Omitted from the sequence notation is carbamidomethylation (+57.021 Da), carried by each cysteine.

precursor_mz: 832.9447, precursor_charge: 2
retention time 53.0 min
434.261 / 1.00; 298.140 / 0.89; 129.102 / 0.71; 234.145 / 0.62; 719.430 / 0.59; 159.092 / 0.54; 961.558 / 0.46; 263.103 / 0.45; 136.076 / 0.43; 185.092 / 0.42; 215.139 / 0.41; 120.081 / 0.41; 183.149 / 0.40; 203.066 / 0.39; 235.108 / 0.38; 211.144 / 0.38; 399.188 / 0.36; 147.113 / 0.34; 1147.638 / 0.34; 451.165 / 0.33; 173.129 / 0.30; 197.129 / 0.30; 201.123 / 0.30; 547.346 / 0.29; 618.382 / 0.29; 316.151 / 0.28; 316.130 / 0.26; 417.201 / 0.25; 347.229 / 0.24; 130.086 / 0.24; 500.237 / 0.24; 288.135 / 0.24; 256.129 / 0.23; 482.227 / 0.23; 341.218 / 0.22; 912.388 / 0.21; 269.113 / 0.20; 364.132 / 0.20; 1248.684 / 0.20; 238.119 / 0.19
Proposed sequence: DSITTWQ[Deamidated]ITAISLSK
ID confidence: 0.98
Other possibilities: none
PTMs: deamidation on Q7
Molecular formula: C74H121N17O26
Monoisotopic mass: 1663.8669 Da
Explained intensity: 68%
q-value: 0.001
Measured neutral mass: 1663.875 Da
Residues whose order the peaks leave open: D1-S2, Q7-I8
What each peak is:
ion	m/z
y1-H2O	129.102
y1-NH3	130.086
y1	147.113
imm(W)	159.092
SI-CO internal	173.129
IT-H2O internal	197.129
SI internal	201.123
b2	203.066
IT internal	215.139
y2	234.145
TW internal	288.135
b3-H2O	298.140
WQ[Deamidated] internal	316.130
b3	316.151
y3	347.229
b4-H2O	399.188
b4	417.201
y4	434.261
b5-H2O	500.237
y5	547.346
y6	618.382
y7	719.430
y9	961.558
y10	1147.638
y11	1248.684

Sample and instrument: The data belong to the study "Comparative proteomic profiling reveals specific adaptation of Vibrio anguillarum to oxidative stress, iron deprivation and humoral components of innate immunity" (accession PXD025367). Conditions of this sample: organism: Vibrio anguillarum. enzyme=trypsin. Data were collected with HCD fragmentation on Q Exactive.